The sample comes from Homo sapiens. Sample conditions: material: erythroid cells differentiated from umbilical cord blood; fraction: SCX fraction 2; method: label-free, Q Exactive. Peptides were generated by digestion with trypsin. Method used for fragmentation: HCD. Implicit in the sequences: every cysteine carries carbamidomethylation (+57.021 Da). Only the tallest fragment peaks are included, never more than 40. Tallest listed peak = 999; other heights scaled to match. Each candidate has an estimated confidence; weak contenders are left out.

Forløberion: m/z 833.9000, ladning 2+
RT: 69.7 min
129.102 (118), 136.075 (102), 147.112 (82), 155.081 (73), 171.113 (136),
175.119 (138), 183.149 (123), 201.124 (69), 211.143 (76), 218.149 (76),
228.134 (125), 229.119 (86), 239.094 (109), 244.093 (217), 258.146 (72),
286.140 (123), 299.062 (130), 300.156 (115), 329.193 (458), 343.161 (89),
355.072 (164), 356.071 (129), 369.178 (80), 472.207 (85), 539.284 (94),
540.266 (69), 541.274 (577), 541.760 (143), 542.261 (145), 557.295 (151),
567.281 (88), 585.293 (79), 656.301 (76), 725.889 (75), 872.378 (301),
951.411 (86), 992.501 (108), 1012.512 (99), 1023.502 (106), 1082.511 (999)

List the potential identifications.
#1 LGEN[+0.9840]GLPISEDPDGPR (0.99)

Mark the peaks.
175.119 -> y1, 329.193 -> y3, 541.274 -> y5, 656.301 -> y6, 872.378 -> y8, 1082.511 -> y10, 541.760 -> y10^2, 171.113 -> b2, 300.156 -> b3, 472.207 -> b5, 585.293 -> b6, 567.281 -> b6-18, 557.295 -> a6, 155.081 -> internal GP, 183.149 -> internal LP-28, 201.124 -> internal IS, 211.143 -> internal LP, 286.140 -> internal N[+0.9840]GL, 542.261 -> y10^2+i

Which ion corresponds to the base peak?
The ion observed at m/z 1082.511 is y10. It represents the last 10 residues (PISEDPDGPR), charge 1+.

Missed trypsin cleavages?
No missed cleavages.

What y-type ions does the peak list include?
y1, y3, y5, y6, y8 and y10.